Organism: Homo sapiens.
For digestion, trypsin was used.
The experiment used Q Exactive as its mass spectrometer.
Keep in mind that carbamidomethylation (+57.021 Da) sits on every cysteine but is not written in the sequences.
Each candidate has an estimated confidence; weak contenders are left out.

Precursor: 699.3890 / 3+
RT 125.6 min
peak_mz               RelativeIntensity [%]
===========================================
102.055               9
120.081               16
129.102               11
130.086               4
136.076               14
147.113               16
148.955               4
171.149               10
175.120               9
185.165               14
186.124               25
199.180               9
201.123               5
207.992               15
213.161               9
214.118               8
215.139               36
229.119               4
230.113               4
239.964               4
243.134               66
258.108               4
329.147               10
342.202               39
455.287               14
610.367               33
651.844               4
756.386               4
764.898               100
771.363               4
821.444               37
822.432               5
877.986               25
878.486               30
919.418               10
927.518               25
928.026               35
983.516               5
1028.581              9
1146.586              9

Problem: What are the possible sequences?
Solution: LEVIIPERYPFEPPQIR, 99%

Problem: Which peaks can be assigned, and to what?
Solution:
102.055: E immonium
120.081: F immonium
136.076: Y immonium
175.120: y1
185.165: internal VI-28
201.123: internal EV-28
213.161: internal VI
215.139: a2
229.119: internal EV
243.134: b2
342.202: b3
455.287: b4
610.367: y5
651.844: y10^2+
756.386: y12-17^2+
764.898: y12^2+
821.444: y13^2+
877.986: y14^2+
878.486: y14^2+ isotope
927.518: y15^2+
928.026: y15^2+ isotope
983.516: y8
1146.586: y9